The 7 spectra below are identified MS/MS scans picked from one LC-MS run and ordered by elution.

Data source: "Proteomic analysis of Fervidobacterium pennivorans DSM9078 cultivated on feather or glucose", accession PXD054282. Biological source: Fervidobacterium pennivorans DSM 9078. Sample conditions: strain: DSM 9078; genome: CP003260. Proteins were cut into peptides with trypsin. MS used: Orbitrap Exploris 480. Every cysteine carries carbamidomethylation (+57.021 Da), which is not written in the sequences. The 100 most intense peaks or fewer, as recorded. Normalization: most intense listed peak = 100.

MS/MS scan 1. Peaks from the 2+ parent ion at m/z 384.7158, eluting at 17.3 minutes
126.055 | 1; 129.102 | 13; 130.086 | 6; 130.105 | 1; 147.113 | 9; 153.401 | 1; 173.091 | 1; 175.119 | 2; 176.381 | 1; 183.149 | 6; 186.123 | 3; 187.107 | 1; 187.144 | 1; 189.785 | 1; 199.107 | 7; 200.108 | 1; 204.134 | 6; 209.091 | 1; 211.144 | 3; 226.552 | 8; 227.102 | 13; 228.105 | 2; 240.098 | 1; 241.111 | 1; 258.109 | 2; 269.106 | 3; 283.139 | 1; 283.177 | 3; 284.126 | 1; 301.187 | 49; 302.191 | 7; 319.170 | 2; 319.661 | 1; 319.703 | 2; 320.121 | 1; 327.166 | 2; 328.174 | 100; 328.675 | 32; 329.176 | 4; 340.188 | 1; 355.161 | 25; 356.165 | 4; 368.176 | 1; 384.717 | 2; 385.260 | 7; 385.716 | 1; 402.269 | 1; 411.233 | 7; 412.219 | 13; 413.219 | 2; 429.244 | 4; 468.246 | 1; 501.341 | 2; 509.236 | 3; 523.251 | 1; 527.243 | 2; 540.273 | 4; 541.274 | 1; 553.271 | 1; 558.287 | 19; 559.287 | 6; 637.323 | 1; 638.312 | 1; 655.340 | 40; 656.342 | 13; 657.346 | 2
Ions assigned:
  147.113 y1
  204.134 y2
  301.187 y3
  429.244 y4
  558.287 y5
  655.340 y6
  328.174 y6++
  211.144 b2
  340.188 b3
  468.246 b4
  129.102 y1-H2O
  130.086 y1-NH3
  186.123 y2-H2O
  187.107 y2-NH3
  283.177 y3-H2O
  411.233 y4-H2O
  412.219 y4-NH3
  540.273 y5-H2O
  637.323 y6-H2O
  638.312 y6-NH3
  319.170 y6-H2O++
  319.661 y6-NH3++
  183.149 a2
  384.717 precursor++
  199.107 PE-CO internal
  209.091 PE-H2O internal
  227.102 PE internal
  240.098 EQ-H2O internal
  258.109 EQ internal
  283.139 QPG internal
  355.161 PEQ internal
  509.236 PEQPG internal
  130.105 y1-H2O M+1
  228.105 PE internal M+1
  302.191 y3 M+1
  328.675 y6++ M+1
  329.176 y6++ M+2
  356.165 PEQ internal M+1
  413.219 y4-NH3 M+1
  541.274 y5-H2O M+1
  559.287 y5 M+1
  656.342 y6 M+1
  657.346 y6 M+2
Peptide matches:
1. LPEQPGK (99%)
PTMs: none
Protein match: Hydroxylamine reductase (hcp, H9UDV4)

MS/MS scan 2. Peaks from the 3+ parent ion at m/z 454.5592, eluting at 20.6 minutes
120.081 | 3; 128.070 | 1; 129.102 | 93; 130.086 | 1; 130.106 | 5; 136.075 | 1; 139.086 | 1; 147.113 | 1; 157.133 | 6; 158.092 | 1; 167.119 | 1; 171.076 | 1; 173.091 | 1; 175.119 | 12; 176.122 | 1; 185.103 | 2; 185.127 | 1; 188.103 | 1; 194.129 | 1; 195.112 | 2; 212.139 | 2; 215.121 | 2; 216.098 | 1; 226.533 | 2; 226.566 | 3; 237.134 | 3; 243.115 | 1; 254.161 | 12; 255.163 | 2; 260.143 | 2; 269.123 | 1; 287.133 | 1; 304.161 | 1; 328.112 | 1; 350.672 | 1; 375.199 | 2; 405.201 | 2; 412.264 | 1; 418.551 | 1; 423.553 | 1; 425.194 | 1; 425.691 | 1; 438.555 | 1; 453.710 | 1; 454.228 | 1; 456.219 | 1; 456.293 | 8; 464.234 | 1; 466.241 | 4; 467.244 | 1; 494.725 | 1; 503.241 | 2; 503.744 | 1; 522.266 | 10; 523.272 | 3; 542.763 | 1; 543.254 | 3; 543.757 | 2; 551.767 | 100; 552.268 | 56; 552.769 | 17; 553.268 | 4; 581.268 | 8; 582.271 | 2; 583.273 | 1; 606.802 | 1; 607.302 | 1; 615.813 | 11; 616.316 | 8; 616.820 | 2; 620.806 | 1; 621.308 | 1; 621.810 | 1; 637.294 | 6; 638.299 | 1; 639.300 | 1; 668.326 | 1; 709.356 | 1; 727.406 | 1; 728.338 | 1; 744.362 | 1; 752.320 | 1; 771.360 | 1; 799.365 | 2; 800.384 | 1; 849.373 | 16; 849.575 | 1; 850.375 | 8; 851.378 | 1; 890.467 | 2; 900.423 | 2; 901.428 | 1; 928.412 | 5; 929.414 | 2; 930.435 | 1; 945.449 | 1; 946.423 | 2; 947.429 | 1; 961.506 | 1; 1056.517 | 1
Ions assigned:
  175.119 y1
  304.161 y2
  375.199 y3
  188.103 y3++
  522.266 y4
  637.294 y5
  752.320 y6
  849.373 y7
  425.194 y7++
  503.241 y8++
  551.767 y9++
  615.813 y10++
  260.143 b2
  158.092 y1-NH3
  287.133 y2-NH3
  494.725 y8-NH3++
  542.763 y9-H2O++
  543.254 y9-NH3++
  243.115 b2-NH3
  254.161 PR internal
  328.112 PDD internal
  466.241 PRPD internal
  581.268 PRPDD internal
  728.338 PRPDDF internal
  120.081 imm. F
  176.122 y1 M+1
  255.163 PR internal M+1
  467.244 PRPD internal M+1
  503.744 y8++ M+1
  523.272 y4 M+1
  543.757 y9-NH3++ M+1
  552.268 y9++ M+1
  552.769 y9++ M+2
  553.268 y9++ M+3
  582.271 PRPDD internal M+1
  583.273 PRPDD internal M+2
  616.316 y10++ M+1
  616.820 y10++ M+2
  638.299 y5 M+1
  639.300 y5 M+2
  850.375 y7 M+1
  851.378 y7 M+2
Peptide matches:
1. MKPRPDDFAER (99%)
PTMs: none
Protein match: D-ornithine 4,5-aminomutase S subunit (Ferpe_1993, H9UEU8)

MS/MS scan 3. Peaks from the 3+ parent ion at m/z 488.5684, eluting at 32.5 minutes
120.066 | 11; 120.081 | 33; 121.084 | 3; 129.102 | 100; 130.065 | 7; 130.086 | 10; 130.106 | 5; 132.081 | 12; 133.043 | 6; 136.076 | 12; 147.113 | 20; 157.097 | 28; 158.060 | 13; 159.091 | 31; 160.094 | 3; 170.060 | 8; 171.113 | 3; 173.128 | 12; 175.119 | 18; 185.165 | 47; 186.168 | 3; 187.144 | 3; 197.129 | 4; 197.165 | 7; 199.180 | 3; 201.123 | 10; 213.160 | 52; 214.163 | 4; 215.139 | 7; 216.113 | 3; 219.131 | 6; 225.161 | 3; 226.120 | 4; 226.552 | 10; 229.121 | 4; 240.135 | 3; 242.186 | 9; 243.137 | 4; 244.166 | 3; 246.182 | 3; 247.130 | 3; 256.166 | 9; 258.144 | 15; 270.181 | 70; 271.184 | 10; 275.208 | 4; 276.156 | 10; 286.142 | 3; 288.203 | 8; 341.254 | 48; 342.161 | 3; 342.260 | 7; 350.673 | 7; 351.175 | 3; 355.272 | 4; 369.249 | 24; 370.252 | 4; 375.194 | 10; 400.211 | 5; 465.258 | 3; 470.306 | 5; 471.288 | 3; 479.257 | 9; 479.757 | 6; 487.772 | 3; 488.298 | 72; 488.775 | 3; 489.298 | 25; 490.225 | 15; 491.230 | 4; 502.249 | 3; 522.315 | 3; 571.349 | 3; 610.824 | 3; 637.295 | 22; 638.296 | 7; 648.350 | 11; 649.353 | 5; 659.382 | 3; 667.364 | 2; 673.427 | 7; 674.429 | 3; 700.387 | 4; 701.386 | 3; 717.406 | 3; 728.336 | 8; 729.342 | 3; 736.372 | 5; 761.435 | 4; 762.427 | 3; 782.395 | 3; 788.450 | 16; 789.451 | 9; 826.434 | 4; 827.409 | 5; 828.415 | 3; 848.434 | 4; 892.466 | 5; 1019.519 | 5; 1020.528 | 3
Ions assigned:
  175.119 y1
  375.194 y3
  490.225 y4
  637.295 y5
  736.372 y6
  258.144 b2
  728.336 b6
  827.409 b7
  240.135 b2-H2O
  120.081 imm. F
  121.084 imm. F M+1
  491.230 y4 M+1
  638.296 y5 M+1
  729.342 b6 M+1
  828.415 b7 M+1
Peptide matches:
1. KEHEGFVFDAER (90%)
PTMs: none
Protein match: Diguanylate cyclase (GGDEF) domain-containing protein (Ferpe_0784, H9UBK8)
Probably co-isolated: KLTVEELCNKVK/3 at m/z 487.61, with y1 147.113, b2 242.186, y2 246.182, b5 571.349, y5 648.350, b6 700.387, y6 761.435, y8 1019.519

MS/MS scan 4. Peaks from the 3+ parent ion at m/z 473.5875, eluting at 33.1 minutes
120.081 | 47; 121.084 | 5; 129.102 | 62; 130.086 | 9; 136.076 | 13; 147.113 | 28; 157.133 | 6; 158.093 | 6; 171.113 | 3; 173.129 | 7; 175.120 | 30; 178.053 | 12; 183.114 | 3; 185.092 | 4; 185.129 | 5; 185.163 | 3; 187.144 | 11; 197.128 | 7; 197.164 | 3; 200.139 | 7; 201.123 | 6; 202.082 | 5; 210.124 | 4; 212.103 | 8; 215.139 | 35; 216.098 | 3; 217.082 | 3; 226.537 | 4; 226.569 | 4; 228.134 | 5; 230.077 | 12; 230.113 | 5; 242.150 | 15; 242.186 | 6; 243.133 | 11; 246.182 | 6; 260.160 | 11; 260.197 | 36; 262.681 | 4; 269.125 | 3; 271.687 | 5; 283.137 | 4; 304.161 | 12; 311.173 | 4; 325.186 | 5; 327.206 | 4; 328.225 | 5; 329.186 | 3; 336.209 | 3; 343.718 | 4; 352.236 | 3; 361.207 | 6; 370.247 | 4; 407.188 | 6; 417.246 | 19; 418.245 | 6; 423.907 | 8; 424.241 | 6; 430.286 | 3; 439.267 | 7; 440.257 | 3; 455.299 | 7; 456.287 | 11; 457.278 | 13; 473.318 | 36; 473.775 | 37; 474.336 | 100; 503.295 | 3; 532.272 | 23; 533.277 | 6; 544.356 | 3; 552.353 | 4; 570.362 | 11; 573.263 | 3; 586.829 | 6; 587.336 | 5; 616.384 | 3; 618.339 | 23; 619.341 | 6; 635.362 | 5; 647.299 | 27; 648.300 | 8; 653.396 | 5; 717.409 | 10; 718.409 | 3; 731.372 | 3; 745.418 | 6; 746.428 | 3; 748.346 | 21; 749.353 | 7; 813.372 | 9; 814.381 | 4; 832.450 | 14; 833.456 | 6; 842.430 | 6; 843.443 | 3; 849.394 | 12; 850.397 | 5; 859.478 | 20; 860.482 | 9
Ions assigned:
  175.120 y1
  304.161 y2
  417.246 y3
  532.272 y4
  647.299 y5
  748.346 y6
  849.394 y7
  242.186 b2
  370.247 b3
  457.278 b4
  570.362 b5
  336.209 b6++
  158.093 y1-NH3
  352.236 b3-H2O
  439.267 b4-H2O
  552.353 b5-H2O
  653.396 b6-H2O
  327.206 b6-H2O++
  418.245 y3 M+1
  533.277 y4 M+1
  648.300 y5 M+1
  749.353 y6 M+1
  850.397 y7 M+1
Peptide matches:
1. KLQSITTDDIER (99%)
PTMs: none
Protein match: Adenine specific DNA methylase Mod (Ferpe_0568, H9UB09)

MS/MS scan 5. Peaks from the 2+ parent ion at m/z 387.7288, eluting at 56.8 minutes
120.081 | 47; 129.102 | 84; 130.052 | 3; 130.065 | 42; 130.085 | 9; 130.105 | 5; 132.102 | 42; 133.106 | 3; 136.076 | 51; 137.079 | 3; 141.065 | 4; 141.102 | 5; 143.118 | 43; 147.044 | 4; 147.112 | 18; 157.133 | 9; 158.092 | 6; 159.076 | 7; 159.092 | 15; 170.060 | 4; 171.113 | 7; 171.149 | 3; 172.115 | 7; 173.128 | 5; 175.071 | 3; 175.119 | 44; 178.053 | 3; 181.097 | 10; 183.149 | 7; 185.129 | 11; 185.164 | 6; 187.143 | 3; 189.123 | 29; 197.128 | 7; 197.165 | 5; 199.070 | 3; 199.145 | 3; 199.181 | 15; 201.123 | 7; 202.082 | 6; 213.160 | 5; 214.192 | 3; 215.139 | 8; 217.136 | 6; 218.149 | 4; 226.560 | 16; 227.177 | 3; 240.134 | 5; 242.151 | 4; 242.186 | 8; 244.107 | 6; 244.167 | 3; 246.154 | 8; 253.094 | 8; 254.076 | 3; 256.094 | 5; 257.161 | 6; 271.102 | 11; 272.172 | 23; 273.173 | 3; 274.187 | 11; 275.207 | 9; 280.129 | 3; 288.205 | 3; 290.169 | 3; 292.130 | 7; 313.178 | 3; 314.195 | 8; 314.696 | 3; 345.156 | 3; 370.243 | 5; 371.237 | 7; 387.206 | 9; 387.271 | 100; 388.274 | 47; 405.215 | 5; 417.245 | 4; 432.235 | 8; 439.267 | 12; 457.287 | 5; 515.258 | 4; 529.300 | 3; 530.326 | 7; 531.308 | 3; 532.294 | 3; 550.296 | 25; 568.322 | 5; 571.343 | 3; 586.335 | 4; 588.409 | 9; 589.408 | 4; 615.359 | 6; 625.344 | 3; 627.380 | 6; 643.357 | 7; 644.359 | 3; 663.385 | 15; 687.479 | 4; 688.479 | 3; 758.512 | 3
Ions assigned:
  132.102 y1
  189.123 y2
  290.169 y3
  242.186 b2
  586.335 b5
  643.357 b6
  171.113 y2-H2O
  515.258 y5-H2O
  568.322 b5-H2O
  625.344 b6-H2O
  313.178 b6-H2O++
  214.192 a2
  615.359 a6
  159.092 imm. W
  133.106 y1 M+1
  644.359 b6 M+1
Peptide matches:
1. KIGWTGI (90%)
PTMs: none
Protein match: Pilus retraction protein PilT (Ferpe_0773, H9UBJ7)

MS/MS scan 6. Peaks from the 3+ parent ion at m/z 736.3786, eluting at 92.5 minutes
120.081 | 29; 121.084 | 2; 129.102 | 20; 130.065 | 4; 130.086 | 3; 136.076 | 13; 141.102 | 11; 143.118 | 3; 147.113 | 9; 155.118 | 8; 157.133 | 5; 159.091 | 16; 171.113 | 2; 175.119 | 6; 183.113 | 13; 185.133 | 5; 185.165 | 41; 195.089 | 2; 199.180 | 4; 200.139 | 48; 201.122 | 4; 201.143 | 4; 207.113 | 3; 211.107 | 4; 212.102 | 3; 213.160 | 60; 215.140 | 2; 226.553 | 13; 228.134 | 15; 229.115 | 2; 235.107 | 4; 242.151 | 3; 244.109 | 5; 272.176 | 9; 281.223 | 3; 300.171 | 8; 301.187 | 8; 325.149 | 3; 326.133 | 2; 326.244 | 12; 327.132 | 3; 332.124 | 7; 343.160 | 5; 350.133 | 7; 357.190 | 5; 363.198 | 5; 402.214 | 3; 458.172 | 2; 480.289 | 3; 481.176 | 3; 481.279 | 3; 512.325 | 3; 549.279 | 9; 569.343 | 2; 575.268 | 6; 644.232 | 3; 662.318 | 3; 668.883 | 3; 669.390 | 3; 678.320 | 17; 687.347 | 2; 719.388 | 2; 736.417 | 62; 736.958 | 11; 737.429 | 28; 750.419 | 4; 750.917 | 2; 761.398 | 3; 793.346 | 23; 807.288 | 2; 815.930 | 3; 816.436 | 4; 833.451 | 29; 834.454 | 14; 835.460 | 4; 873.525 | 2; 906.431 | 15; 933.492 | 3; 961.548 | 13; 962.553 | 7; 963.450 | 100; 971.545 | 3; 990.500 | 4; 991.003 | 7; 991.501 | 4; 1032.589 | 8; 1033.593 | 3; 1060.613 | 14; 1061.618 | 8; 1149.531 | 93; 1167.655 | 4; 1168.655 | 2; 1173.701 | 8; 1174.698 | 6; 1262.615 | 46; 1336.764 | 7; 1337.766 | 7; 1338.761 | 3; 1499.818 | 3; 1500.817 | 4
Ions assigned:
  147.113 y1
  480.289 y4
  833.451 y7
  961.548 y8
  481.279 y8++
  1060.613 y9
  1173.701 y10
  1336.764 y11
  668.883 y11++
  1499.818 y12
  750.419 y12++
  815.930 y13++
  990.500 y16++
  228.134 b2
  343.160 b3
  129.102 y1-H2O
  130.086 y1-NH3
  816.436 y7-NH3
  211.107 b2-NH3
  325.149 b3-H2O
  326.133 b3-NH3
  200.139 a2
  332.124 DSF-H2O internal
  350.133 DSF internal
  458.172 MYY internal
  481.176 DSFM internal
  687.347 PQQYGL internal
  120.081 imm. F
  136.076 imm. Y
  121.084 imm. F M+1
  201.143 a2 M+1
  669.390 y11++ M+1
  750.917 y12++ M+1
  834.454 y7 M+1
  835.460 y7 M+2
  962.553 y8 M+1
  991.003 y16++ M+1
  991.501 y16++ M+2
  1061.618 y9 M+1
  1174.698 y10 M+1
  1337.766 y11 M+1
  1338.761 y11 M+2
  1500.817 y12 M+1
Peptide matches:
1. NLDSFMYYIVKPQQYGLK (99%)
PTMs: none
Protein match: DNA ligase (ligA, H9UB41)

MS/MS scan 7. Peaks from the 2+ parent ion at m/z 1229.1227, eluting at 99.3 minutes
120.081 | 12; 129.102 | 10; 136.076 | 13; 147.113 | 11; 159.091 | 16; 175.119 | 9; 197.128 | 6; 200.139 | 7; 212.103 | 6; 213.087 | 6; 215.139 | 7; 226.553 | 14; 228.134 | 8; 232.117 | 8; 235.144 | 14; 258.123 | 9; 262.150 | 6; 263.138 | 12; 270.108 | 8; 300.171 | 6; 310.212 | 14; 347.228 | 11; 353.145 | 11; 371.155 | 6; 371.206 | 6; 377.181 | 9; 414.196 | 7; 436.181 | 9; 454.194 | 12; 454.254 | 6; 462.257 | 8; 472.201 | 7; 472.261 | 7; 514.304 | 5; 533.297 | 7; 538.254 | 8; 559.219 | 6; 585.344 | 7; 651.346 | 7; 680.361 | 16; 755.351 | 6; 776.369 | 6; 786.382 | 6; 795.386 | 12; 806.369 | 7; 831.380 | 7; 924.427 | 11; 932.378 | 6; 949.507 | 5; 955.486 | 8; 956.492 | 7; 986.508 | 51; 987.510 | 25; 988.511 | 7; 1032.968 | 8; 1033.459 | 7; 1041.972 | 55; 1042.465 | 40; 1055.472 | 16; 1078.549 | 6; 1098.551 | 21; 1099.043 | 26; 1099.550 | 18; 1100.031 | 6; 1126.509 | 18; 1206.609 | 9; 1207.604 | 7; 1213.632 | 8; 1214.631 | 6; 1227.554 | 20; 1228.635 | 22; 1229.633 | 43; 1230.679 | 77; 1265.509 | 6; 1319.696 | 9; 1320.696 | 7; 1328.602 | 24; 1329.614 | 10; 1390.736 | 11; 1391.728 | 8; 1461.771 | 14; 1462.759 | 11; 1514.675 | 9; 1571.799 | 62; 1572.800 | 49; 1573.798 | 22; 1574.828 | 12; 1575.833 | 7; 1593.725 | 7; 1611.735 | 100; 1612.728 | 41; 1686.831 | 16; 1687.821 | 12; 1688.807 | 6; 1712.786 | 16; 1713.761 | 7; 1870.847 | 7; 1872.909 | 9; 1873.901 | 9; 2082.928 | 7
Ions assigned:
  175.119 y1
  776.369 y7
  986.508 y9
  1213.632 y11
  1571.799 y14
  1686.831 y15
  1872.909 y16
  215.139 b2
  514.304 b4
  585.344 b5
  300.171 y3-NH3
  371.206 y4-NH3
  197.128 b2-H2O
  310.212 b3-H2O
  120.081 imm. F
  159.091 imm. W
  987.510 y9 M+1
  988.511 y9 M+2
  1214.631 y11 M+1
  1572.800 y14 M+1
  1573.798 y14 M+2
  1687.821 y15 M+1
  1873.901 y16 M+1
Peptide matches:
1. ITIWAWDPNFNIPIMQEAAAR (99%)
PTMs: none
Protein match: ABC-type sugar transport system, periplasmic component (Ferpe_1216, H9UCR1)
Probably co-isolated: VYNPDGTTPWTTAMEDFADSLK/2 at m/z 1230.06, with y1 147.113, b2 263.138, y3 347.228, b3 377.181, y4 462.257, y6 680.361, y7 795.386, y8 924.427, y9 1055.472, y10 1126.509, y11 1227.554, y12 1328.602, y13 1514.675, y14 1611.735, y15 1712.786, y17 1870.847, y19 2082.928